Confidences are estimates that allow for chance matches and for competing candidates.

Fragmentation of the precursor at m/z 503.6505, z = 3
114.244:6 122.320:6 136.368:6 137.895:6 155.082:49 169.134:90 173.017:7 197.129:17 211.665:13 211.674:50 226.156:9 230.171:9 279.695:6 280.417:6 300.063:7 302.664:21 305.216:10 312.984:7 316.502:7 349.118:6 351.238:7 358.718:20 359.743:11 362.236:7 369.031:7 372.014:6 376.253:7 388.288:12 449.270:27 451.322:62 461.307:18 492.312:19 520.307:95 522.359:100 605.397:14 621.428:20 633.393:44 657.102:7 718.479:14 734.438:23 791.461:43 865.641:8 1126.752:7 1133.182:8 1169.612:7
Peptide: (+304.21)-GSAITGPVAK(+304.21) (0.99)
Molecular formula: C55[13C]14H119N13[15N]4O19; Precursor error: +5.1 ppm; Intensity explained: 69%; Bonds covered: 9 of 9; Neutral mass: 1507.930 Da
Peak assignments: 155.082 -> GP internal; 169.134 -> PV-CO internal; 197.129 -> PV internal; 305.216 -> whole tag; 359.743 -> y4++; 362.236 -> b1; 449.270 -> b2; 451.322 -> y1; 492.312 -> a3; 520.307 -> b3; 522.359 -> y2; 605.397 -> a4; 621.428 -> y3; 633.393 -> b4; 718.479 -> y4; 734.438 -> b5; 791.461 -> b6

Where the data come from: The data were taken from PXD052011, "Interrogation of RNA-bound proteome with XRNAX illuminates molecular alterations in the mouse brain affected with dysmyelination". This sample is of Mus musculus origin. Experimental condition: material: whole brain. enzyme=trypsin. Run on Q Exactive HF-X, fragmented with HCD.